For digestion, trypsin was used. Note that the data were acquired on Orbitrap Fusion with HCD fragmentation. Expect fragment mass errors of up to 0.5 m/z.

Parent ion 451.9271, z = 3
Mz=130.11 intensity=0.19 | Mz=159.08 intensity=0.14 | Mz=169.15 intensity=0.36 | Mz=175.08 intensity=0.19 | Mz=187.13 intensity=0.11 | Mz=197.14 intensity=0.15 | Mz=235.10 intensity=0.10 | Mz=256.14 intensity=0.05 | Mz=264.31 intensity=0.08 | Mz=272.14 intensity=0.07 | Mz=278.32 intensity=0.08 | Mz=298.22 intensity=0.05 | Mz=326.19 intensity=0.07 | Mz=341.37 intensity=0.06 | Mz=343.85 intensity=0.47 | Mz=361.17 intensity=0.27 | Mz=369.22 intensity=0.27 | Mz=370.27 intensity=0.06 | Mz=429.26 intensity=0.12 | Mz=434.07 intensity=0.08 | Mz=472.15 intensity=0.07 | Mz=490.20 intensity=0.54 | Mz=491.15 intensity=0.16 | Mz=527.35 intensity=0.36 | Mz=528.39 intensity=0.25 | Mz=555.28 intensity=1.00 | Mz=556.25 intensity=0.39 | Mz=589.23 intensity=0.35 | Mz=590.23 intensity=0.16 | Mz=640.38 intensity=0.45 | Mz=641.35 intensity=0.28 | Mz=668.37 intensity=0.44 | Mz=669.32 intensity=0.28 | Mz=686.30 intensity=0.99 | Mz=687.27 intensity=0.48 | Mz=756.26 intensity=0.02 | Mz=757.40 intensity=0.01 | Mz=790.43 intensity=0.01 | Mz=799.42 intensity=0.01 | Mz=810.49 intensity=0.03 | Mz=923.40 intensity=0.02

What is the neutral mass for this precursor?
1352.759 Da. Working: subtract the proton mass 1.00728 from the m/z, then multiply by 3.

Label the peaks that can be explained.
y1 +R 175.08
y3 +GE 361.17
y4 +E 490.20
y5 +V 589.23
y6 +P 686.30
y6++ 343.85
y7 +I 799.42
b2 +RV 256.14
b3 +L 369.22
b4 +W 555.28
b4++ 278.32
b5 +I 668.37
y4-H2O 472.15
a3 341.37
a4 527.35
imm. W 159.08
b3 isotope 370.27
y4 isotope 491.15
b4 isotope 556.25
y5 isotope 590.23
y6 isotope 687.27

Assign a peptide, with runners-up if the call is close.
RVLWIPVEGER
Reliability: almost certain

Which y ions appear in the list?
y1, y3, y4, y5, y6 and y7.